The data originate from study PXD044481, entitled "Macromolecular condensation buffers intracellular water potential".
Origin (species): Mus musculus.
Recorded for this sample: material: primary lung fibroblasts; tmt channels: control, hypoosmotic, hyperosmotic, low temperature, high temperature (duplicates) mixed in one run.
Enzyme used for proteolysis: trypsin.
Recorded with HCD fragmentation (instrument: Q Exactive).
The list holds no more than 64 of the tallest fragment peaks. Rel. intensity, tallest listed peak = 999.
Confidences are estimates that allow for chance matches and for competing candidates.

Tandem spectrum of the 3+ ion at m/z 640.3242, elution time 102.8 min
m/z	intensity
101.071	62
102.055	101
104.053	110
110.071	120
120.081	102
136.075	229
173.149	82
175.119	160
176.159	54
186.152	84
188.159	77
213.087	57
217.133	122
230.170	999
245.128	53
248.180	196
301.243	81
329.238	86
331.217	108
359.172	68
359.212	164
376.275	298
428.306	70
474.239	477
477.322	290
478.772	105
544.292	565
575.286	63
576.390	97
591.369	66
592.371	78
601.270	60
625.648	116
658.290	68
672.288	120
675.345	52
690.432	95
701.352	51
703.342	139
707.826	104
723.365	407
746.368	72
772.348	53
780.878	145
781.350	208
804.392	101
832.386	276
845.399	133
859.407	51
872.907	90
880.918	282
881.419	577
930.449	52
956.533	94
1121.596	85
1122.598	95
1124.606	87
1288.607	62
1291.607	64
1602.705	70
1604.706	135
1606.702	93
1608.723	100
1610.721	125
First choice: no confident match
Neutral mass: 1917.951 Da